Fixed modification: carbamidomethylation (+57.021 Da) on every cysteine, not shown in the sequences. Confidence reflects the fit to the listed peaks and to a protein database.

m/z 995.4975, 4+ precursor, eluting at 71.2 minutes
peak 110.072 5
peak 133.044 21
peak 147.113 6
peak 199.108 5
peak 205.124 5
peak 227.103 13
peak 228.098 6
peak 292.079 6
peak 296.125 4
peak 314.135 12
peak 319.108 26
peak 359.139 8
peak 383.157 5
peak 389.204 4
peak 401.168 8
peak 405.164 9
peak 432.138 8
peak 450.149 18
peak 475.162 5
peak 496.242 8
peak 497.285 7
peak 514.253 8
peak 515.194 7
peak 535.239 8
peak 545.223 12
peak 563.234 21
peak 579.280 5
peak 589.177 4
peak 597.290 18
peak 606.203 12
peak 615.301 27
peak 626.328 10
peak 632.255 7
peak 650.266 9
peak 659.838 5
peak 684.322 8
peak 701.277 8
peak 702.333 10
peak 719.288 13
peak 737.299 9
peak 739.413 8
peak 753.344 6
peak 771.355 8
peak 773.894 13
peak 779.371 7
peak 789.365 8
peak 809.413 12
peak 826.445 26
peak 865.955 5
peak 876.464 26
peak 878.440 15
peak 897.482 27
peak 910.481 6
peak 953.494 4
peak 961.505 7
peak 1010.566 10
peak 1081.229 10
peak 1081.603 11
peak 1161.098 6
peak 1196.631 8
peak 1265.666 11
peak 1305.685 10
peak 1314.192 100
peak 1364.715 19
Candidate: SACMLSSPESSLTPPLSTNLHLESELDALASLENHVK at M+1 (0.90)
Mods: only the fixed ones
Explained intensity: 74%
Cleavages seen: 17 of 36
Species: Homo sapiens
Peak assignments: 147.113 -> y1, 497.285 -> y4, 626.328 -> y5, 739.413 -> y6, 826.445 -> y7, 897.482 -> y8, 1010.566 -> y9, 1081.603 -> y10, 1196.631 -> y11, 1265.666 -> y23 2+, 1314.192 -> y24 2+, 876.464 -> y24 3+, 1364.715 -> y25 2+, 1081.229 -> y30 3+, 319.108 -> b3, 450.149 -> b4, 563.234 -> b5, 650.266 -> b6, 737.299 -> b7, 809.413 -> y7-NH3, 1305.685 -> y24-NH3 2+, 432.138 -> b4-H2O, 545.223 -> b5-H2O, 632.255 -> b6-H2O, 719.288 -> b7-H2O, 535.239 -> a5, 199.108 -> internal TP, 227.103 -> internal PE, 292.079 -> internal CM, 296.125 -> internal SPE-H2O, 314.135 -> internal SPE, 389.204 -> internal SSLT, 401.168 -> internal SSPE, 405.164 -> internal CML, 514.253 -> internal PESSL, 615.301 -> internal PESSLT, 110.072 -> imm H, 133.044 -> imm C(cam)

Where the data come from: Material from Homo sapiens was analysed. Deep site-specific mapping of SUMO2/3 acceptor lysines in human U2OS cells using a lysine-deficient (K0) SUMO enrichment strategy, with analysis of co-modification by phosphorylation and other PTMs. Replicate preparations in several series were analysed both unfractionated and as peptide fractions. Conditions of this sample: strain: U2OS; material: cells; method: Q Exactive HF; fraction: F2. Digestion protease: trypsin. Ions fragmented via HCD.